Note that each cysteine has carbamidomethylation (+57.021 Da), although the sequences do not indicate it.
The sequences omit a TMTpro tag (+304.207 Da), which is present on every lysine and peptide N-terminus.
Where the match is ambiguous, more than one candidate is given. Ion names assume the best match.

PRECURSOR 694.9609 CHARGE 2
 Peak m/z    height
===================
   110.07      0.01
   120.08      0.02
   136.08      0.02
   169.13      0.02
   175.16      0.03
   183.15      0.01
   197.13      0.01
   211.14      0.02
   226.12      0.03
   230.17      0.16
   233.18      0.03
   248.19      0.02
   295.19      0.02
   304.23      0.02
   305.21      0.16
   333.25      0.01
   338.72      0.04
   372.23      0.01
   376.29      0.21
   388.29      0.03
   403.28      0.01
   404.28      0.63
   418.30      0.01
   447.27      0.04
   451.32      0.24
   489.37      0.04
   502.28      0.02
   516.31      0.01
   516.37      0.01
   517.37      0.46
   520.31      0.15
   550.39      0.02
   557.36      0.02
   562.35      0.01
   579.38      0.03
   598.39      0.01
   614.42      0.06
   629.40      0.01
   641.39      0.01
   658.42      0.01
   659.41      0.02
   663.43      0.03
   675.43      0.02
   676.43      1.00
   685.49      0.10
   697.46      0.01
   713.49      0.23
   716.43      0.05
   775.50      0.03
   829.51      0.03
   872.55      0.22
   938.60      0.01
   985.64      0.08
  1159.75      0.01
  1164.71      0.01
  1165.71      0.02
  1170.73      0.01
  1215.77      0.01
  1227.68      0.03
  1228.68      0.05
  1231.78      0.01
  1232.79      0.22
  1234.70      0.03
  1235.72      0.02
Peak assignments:
ion	m/z
y1 +K	451.32
y2 +Q	579.38
y3 +P	676.43
y4 +V	775.50
y5 +P	872.55
y6 +L	985.64
b1 +V	404.28
b2 +L	517.37
b3 +P	614.42
b4 +V	713.49
b6 +PQ	938.60
y2-NH3	562.35
y3-H2O	658.42
y3-NH3	659.41
a1	376.29
a2	489.37
a4	685.49
int(PV-CO)	169.13
int(LP-CO)	183.15
int(PV)	197.13
int(LP)	211.14
int(PQ)	226.12
intact tag	305.21
Possible identities: {"VLPVPQK": 0.99}
PTMs: only the fixed ones; Formula: C53[13C]14H115N11[15N]4O15; Theoretical neutral mass: 1387.9048 Da; Cleavages seen: 6 of 6; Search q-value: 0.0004; From protein: Beta-casein (CSN2, P02666); Protein positions: 185-191; Organism: Bos taurus; Order not shown by the fragments: none

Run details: This one is from Homo sapiens. Sample details: material: cells; health: childhood B cell precursor acute lymphoblastic leukemia; extract: soluble protein after heat treatment; fraction: 56. Digestion: trypsin. Tandem mass spectra were obtained on Q Exactive HF by means of HCD fragmentation.